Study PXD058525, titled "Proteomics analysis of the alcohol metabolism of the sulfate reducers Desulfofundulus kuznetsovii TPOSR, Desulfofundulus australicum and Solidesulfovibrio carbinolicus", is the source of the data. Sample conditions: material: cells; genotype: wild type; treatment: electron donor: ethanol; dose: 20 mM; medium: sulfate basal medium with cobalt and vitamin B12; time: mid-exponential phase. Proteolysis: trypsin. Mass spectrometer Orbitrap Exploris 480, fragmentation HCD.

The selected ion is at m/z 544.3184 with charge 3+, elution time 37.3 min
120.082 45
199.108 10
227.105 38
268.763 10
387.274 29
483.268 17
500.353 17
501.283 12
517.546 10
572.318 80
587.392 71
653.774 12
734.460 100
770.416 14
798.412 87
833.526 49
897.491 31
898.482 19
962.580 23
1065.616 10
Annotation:
* 387.274 = y3
* 500.353 = y4
* 587.392 = y5
* 734.460 = y6
* 833.526 = y7
* 962.580 = y8
* 501.283 = b5
* 572.318 = b6
* 798.412 = b8
* 897.491 = b9
* 483.268 = b5-18
* 770.416 = a8
* 199.108 = internal-PE-28
* 227.105 = internal-PE
* 120.082 = imm F
Putative IDs:
1. RGSLSAPEVFSLLVR	99%
Molecular formula: C73H123N21O21 | Explained intensity: 91% | Protein: Ribonucleoside-diphosphate reductase (C3Y92_19175, A0A4P6HQG1) | Protein positions: 217-231 | Neutral mass: 1629.933 Da | Stretches of unproven order: R1-S5, L13-R15